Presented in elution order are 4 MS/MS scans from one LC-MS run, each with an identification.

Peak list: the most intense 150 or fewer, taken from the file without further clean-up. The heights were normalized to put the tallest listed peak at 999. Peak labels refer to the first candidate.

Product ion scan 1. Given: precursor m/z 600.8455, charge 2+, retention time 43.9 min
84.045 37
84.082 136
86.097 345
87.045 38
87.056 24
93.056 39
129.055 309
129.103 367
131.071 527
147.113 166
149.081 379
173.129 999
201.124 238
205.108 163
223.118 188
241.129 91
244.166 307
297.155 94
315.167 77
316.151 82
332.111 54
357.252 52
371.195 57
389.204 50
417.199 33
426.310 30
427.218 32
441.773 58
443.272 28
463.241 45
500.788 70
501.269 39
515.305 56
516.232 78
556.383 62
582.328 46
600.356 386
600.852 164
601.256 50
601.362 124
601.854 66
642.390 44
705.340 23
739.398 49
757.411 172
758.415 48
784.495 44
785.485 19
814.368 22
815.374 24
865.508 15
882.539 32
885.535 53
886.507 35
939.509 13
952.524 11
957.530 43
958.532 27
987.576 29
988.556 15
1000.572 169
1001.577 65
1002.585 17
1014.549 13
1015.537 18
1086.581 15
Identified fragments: y1 147.113, y2 244.166, y3 357.252, y5 556.383, y7 784.495, y8 885.535, y8 2+ 443.272, y9 1000.572, y9 2+ 500.788, b2 201.124, b3 316.151, b4 417.199, b9 957.530, y1-H2O 129.103, b9-H2O 939.509, a2 173.129, a4 389.204, p 2+ 600.852, internal-DTD 332.111, internal-IAKI 426.310, imm(K-NH3) 84.082, imm(L/I) 86.097, b9 13C 958.532, y9 13C 1001.577, y9 13C2 1002.585
Peptide candidates:
1. SIDTDIAKIPK (99%)
Mods: none

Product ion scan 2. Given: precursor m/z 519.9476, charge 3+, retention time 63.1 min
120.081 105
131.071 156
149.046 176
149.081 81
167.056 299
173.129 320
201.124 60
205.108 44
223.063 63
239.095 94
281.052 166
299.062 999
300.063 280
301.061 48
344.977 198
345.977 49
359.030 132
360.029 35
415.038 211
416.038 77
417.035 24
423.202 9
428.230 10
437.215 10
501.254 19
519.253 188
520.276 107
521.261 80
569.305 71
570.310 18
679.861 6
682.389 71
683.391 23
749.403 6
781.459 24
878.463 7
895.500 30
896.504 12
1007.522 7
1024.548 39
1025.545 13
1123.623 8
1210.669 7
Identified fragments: y5 569.305, y6 682.389, y7 781.459, y8 895.500, y9 1024.548, b2 201.124, y9-NH3 1007.522, a2 173.129, internal-GEHV 423.202, internal-IGEH 437.215, imm(F) 120.081, y5 13C 570.310, y6 13C 683.391, y8 13C 896.504, y9 13C 1025.545
Peptide candidates:
1. SIFSVENVIGEHVK (90%)
Mods: none

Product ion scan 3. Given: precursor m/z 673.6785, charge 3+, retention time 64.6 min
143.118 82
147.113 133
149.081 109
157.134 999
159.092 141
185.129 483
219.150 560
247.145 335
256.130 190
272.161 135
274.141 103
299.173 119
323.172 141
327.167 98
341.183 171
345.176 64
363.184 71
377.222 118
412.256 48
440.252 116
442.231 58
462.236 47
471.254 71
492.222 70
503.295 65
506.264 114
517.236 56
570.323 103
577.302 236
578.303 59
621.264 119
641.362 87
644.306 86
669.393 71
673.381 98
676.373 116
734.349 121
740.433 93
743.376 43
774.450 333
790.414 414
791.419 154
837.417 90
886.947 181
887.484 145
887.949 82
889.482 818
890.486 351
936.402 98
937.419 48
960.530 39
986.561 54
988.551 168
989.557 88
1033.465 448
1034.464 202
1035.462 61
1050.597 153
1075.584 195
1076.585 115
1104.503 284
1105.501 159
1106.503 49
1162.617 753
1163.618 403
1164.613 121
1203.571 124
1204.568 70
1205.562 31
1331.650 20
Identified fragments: y3 363.184, y4 492.222, y5 621.264, y6 734.349, y8 936.402, y9 1033.465, y9 2+ 517.236, y10 1104.503, y11 1203.571, y12 1331.650, y16 2+ 837.417, y17 2+ 886.947, b2 247.145, b10 986.561, a2 219.150, internal-APS 256.130, y9 13C 1034.464, y9 13C2 1035.462, y10 13C 1105.501, y10 13C2 1106.503, y11 13C 1204.568, y11 13C2 1205.562
Peptide candidates:
1. FVVGLGDKVAPSDIEEGMR (99%)
Mods: none
Further peaks fit a co-eluting peptide: AISSVVNVAEMVK [z=2] - y1 147.113, b2 185.129, b3 272.161, y3 377.222, y4 506.264, y5 577.302, y6 676.373, y7 790.414, y8 889.482, y9 988.551, y10 1075.584, y11 1162.617

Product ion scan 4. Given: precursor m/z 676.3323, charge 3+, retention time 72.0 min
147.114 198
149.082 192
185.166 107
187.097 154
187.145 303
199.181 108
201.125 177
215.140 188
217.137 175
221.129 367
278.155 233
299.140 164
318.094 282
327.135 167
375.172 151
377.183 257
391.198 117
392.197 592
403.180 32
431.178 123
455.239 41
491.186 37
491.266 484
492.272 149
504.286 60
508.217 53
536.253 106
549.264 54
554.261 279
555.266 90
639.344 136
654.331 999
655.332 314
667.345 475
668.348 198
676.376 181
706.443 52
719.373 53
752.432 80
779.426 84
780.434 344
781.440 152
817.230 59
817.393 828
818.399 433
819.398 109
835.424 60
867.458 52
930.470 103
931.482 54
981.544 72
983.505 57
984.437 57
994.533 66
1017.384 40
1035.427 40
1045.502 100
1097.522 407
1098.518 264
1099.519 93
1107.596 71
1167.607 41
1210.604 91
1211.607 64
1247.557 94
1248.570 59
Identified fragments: y1 147.114, y2 278.155, y3 392.197, y4 491.266, y5 654.331, y6 817.393, y7 930.470, y8 1045.502, y10 1247.557, b3 391.198, b4 554.261, b5 667.345, b6 780.434, b7 867.458, b9 1097.522, b9 2+ 549.264, b10 1210.604, y3-NH3 375.172, b3-H2O 2+ 187.097, b4-H2O 536.253, a6 752.432, internal-IS 201.125, internal-YY-CO 299.140, internal-SDD 318.094, internal-YY 327.135, internal-YVN 377.183, internal-ISDD 431.178, y4 13C 492.272, b4 13C 555.266, y5 13C 655.332, b5 13C 668.348, b6 13C 781.440, y6 13C 818.399, y6 13C2 819.398, y7 13C 931.482, b9 13C 1098.518, b9 13C2 1099.519, b10 13C 1211.607, y10 13C 1248.570
Peptide candidates:
1. FDKYIISDDLYYVNMK (99%)
Mods: none

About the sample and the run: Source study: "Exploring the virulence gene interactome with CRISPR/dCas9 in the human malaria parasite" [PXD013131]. This sample is of Plasmodium falciparum 3D7 origin. Sample details: strain: 3D7. The proteins underwent trypsin digestion. Measured on Q Exactive HF-X (HCD).